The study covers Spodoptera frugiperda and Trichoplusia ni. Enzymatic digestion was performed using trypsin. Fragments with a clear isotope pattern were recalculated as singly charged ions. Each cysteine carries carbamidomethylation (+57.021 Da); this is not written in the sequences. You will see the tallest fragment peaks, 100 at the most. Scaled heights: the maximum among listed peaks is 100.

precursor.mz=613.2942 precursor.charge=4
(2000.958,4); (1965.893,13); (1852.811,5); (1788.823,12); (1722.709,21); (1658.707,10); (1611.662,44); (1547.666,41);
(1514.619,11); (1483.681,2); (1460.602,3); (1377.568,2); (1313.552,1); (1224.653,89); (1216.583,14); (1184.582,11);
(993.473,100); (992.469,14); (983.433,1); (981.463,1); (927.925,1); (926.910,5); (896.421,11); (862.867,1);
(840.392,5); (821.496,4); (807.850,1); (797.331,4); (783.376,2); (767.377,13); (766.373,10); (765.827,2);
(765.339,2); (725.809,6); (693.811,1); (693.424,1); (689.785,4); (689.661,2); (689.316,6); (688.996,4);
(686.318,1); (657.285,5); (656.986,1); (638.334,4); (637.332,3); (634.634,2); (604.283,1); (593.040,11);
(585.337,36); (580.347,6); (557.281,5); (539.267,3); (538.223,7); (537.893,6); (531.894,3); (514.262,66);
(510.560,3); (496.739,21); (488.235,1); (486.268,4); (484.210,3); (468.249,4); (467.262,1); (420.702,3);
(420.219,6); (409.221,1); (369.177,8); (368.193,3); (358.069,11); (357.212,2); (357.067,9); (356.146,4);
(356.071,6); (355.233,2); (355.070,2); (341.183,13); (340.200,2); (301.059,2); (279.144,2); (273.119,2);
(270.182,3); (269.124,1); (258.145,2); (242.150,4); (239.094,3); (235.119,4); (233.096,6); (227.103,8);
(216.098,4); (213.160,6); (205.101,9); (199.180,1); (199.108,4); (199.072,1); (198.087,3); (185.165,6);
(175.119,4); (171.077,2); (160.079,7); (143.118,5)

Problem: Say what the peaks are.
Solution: y1 +R 175.12 | y4 +SSA 420.22 | y5 +H 557.28 | y5 2+ 279.14 | y6 +E 686.32 | y7 +P 783.38 | y8 +G 840.39 | y8 2+ 420.70 | y13 1377.57 | y14 +H 1514.62 | y15 +P 1611.66 | y15 3+ 537.89 | y17 +LQ 1852.81 | y17 2+ 926.91 | y18 +L 1965.89 | y19 3+ +V 689.00 | b2 +QS 216.10 | b3 +G 273.12 | y5-H2O 539.27 | y13-CH4SO 1313.55 | y15-CH4SO 1547.67 | y15-H2O 2+ 797.33 | y16-NH3 1722.71 | y19-CH4SO 2000.96 | b2-H2O 198.09 | b2-NH3 199.07 | b4-H2O 368.19 | b4-NH3 369.18 | b5-H2O 467.26 | b5-NH3 468.25 | b6-H2O 580.35 | b7-H2O 693.42 | b8-H2O 821.50 | internal SGI 258.15 | internal GIV 270.18 | internal LLQ 355.23 | internal SGIV 357.21 | internal PEHSS 538.22

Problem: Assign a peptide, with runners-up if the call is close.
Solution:
1. QSGIVLLQPHGM[Oxidation]EGM[Oxidation]GPEHSSAR, confident

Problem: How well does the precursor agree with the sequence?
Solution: Compared with the calculated m/z (613.2942), the error amounts to -0.1 ppm.

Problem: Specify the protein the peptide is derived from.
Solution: 2-oxoglutarate dehydrogenase, mitochondrial (LOC113495459, A0A7E5VP95, Trichoplusia ni), residues 783 to 805.

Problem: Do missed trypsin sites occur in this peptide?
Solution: Zero.

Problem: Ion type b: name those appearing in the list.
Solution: b2 and b3.